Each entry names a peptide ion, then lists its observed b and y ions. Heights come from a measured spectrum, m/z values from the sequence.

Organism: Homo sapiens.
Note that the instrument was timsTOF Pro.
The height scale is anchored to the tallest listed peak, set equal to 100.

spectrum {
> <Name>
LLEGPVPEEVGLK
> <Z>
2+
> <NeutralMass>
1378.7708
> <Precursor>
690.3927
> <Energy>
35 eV
Mass|Rel. Int.|assignment
227.175|64|b2
317.218|49|y3
413.239|26|b4
416.287|44|y4
545.329|53|y5
609.361|32|b6
674.372|33|y6
771.425|100|y7
870.493|31|y8
967.546|19|y9
1024.567|38|y10
1153.610|40|y11
1266.694|38|y12
}

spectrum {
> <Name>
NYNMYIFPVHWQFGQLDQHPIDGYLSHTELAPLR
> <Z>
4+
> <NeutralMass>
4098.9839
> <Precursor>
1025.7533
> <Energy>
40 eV
Mass|Rel. Int.|assignment
278.114|12|b2
385.256|69|y3
392.156|67|b3
512.283|35|y9^2
523.197|93|b4
569.377|44|y5
650.356|100|y11^2
678.867|46|y12^2
686.260|48|b5
799.344|55|b6
799.467|53|y7
841.449|52|y15^2
936.526|19|y8
946.413|25|b7
1254.138|50|y22^2
1356.727|9|y12
1479.736|9|y25^2
1593.731|32|b12
}

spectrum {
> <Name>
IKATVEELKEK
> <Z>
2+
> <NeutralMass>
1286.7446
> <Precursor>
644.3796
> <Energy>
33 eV
Mass|Rel. Int.|assignment
242.186|62|b2
404.250|62|y3
414.271|100|b4
646.377|67|y5
874.488|47|y7
975.536|57|y8
1046.573|36|y9
1174.668|16|y10
}